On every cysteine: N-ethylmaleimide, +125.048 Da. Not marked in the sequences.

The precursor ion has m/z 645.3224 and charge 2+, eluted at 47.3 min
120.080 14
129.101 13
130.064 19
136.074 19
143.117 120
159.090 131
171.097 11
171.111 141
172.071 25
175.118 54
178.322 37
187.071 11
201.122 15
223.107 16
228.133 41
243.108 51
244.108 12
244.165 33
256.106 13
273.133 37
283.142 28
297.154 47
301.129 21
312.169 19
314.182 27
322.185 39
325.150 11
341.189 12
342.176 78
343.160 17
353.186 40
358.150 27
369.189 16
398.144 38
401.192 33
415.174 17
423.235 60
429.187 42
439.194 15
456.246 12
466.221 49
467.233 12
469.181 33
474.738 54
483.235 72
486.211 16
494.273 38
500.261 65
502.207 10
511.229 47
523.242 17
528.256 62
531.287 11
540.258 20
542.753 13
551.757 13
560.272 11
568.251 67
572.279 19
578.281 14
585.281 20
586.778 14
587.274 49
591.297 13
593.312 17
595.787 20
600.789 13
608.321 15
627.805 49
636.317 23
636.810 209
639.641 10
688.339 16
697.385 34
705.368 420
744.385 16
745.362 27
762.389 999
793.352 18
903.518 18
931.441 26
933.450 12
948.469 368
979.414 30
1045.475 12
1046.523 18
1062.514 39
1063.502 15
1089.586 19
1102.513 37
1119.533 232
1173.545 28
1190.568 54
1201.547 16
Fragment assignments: 175.118: y1, 322.185: y2, 423.235: y3, 494.273: y4, 608.321: y5, 705.368: y6, 353.186: y6++, 762.389: y7, 948.469: y8, 474.738: y8++, 1062.514: y9, 1119.533: y10, 560.272: y10++, 1190.568: y11, 595.787: y11++, 171.111: b2, 228.133: b3, 342.176: b4, 528.256: b5, 585.281: b6, 591.297: y5-NH3, 688.339: y6-NH3, 744.385: y7-H2O, 745.362: y7-NH3, 931.441: y8-NH3, 466.221: y8-NH3++, 1045.475: y9-NH3, 523.242: y9-NH3++, 1102.513: y10-NH3, 551.757: y10-NH3++, 1173.545: y11-NH3, 586.778: y11-H2O++, 587.274: y11-NH3++, 325.150: b4-NH3, 511.229: b5-NH3, 568.251: b6-NH3, 143.117: a2, 314.182: a4, 500.261: a5, 636.317: prec-H2O++, 636.810: prec-NH3++, 172.071: int. GN, 243.108: int. AGN, 244.108: int. WG, 273.133: int. NW-CO, 283.142: int. PNA, 301.129: int. NW, 358.150: int. GNW, 415.174: int. GNWG, 429.187: int. AGNW, 120.080: immonium F, 159.090: immonium W
Top hit: VAGNWGPNATFR, 0.99
PTMs: none
Chemical formula: C58H84N18O16
Error: -0.8 ppm
Bonds covered: 11 of 11
Residues whose order the peaks leave open: none
Probable co-eluting peptide: DINIHPNELPK, 2+, precursor 645.35. Ions: 244.165: y2, 343.160: b3, 456.246: b4, 697.385: y6, 1046.523: b9

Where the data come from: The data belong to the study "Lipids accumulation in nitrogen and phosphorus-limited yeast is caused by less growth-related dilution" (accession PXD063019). The study covers Yarrowia lipolytica and Rhodotorula toruloides. The sample: strain: IFO0880; material: cells; method: label-free data-dependent acquisition, Orbitrap Fusion Lumos. Enzymatic digestion was performed using trypsin. Acquired with HCD fragmentation.